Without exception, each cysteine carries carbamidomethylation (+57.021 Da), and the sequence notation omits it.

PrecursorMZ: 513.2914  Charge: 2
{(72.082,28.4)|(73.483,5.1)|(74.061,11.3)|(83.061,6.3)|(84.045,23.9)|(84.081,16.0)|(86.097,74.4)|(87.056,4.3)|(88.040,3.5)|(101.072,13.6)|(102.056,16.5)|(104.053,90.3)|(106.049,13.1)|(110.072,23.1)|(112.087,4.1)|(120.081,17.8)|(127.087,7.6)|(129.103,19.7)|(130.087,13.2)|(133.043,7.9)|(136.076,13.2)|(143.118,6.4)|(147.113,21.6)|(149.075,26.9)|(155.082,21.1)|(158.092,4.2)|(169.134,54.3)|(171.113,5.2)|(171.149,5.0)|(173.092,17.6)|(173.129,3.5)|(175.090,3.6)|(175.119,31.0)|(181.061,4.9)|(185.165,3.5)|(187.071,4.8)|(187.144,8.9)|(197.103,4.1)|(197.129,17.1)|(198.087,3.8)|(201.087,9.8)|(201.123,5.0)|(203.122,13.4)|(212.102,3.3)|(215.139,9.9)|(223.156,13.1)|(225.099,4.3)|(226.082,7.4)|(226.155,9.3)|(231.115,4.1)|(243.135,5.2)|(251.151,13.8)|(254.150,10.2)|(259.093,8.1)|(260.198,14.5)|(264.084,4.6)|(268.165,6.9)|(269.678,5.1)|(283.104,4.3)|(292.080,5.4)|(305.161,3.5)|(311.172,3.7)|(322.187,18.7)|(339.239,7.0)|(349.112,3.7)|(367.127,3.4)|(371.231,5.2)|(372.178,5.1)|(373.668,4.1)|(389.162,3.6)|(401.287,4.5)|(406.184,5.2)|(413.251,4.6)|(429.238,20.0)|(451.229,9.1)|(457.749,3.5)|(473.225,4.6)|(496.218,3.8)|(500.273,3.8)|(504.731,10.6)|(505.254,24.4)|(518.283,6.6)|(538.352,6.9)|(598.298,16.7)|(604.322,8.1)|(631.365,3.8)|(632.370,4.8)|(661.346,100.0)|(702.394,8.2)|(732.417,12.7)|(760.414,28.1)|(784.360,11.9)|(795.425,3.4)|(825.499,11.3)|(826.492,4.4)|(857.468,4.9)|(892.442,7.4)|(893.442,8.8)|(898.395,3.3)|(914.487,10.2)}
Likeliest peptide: no confident match

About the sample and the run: Digest: trypsin. Dissociation method: HCD.